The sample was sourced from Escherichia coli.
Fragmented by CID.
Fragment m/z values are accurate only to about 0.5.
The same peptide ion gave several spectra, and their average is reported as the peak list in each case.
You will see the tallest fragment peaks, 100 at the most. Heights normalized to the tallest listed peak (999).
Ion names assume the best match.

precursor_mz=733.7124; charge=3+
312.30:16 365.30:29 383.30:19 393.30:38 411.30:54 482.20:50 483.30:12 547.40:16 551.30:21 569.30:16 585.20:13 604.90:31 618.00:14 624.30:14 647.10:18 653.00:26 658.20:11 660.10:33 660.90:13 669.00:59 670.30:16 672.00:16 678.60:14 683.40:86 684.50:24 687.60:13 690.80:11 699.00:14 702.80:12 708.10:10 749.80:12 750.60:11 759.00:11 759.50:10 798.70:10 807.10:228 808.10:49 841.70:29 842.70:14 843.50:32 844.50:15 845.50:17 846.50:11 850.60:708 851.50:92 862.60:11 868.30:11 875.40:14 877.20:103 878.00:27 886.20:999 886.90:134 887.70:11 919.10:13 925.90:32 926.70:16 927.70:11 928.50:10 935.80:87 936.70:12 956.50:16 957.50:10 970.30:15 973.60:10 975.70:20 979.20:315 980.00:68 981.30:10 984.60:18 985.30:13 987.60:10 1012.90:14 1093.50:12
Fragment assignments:
ion	m/z
y6	683.40
y7 +C[Carbamidomethyl]	843.50
y9^3 +HL	365.30
y10^2 +D	604.90
y11^2 +Q	669.00
y13^2 +YL	807.10
y14^2 +S	850.60
y15^2 +A	886.20
y16^2 +V	935.80
y17^2 +S	979.20
y15-H2O^2	877.20
b4-H2O	411.30
b5-H2O	482.20
b5-H2O+i	483.30
y6+i	684.50
y7+i	844.50
Proposed peptide: ELSVASYLQDHLC[Carbamidomethyl]PQLIGR - high
Modifications: carbamidomethylation on C13
Chemical formula: C96H155N27O30S
Backbone bonds with an ion: 10 of 18
From protein: Starvation-sensing protein RspA (rspA, P38104)
Order taken from the database: E1-L2, Y7-L8, H11-L12, P14-R19